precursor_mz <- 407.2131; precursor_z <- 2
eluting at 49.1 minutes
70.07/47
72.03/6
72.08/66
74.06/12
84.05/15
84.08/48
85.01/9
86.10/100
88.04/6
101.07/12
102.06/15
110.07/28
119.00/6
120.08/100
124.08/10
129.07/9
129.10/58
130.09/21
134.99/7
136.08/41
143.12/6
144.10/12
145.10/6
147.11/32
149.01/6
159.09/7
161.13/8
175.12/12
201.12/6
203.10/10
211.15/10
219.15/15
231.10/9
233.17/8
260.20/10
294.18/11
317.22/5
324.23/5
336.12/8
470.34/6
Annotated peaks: 147.11 -> y1, 294.18 -> y2, 129.07 -> b2, 129.10 -> y1-H2O, 130.09 -> y1-NH3, 101.07 -> a2, 336.12 -> int. GYD, 84.08 -> imm K-NH3, 86.10 -> imm L/I, 88.04 -> imm D, 120.08 -> imm F, 136.08 -> imm Y
Shortlist:
#1 AGYDLFK - 0.85
Molecular formula: C39H56N8O11 | Share of listed intensity explained: 55% | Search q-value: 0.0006 | Protein: Cytochrome c551 peroxidase (ccpA, Q1Q0Y1) | Protein positions: 224-230 | Taxon: Kuenenia stuttgartiensis | Order not shown by the fragments: A1-G2, Y3-L5

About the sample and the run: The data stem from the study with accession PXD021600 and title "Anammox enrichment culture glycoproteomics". Organisms in this study: Candidatus Kuenenia stuttgartensis and Candidatus Brocadia sapporoensis. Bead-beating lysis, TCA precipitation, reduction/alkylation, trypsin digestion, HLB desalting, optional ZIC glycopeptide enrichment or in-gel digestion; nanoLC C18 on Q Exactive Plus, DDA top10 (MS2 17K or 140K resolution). Recorded for this sample: material: enrichment culture biomass. The peptides result from digestion with trypsin. Fragmentation was carried out by HCD.